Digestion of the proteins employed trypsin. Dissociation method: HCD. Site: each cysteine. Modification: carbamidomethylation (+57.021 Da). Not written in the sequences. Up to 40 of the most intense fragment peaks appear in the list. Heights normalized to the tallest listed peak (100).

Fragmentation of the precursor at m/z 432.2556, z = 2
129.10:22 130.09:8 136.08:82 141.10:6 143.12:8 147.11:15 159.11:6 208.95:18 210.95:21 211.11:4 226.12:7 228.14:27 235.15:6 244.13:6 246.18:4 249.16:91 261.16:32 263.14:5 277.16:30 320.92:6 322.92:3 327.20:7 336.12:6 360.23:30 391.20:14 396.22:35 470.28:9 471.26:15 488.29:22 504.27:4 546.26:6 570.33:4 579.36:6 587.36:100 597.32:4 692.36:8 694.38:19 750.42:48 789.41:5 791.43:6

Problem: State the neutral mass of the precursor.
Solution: Neutral mass = 2 × (m/z − 1.00728) = 862.497 Da.

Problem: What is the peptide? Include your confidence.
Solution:
- LYVQVNK, 99%

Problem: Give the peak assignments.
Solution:
ion	m/z
y1-H2O	129.10
y1-NH3	130.09
imm. Y	136.08
y1	147.11
int(VQ)	228.14
int(YV-CO)	235.15
y2-NH3	244.13
a2	249.16
y2	261.16
int(YV)	263.14
b2	277.16
int(VQV)	327.20
y3	360.23
int(YVQ)	391.20
y4-H2O	470.28
y4-NH3	471.26
y4	488.29
y5-NH3	570.33
y5	587.36
y6	750.42

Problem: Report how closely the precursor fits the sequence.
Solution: Theoretical m/z 432.2529; mass error +6.2 ppm.

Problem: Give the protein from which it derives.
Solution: Ethanolamine kinase 2 (ETNK2, Q9NVF9), residues 329 to 335.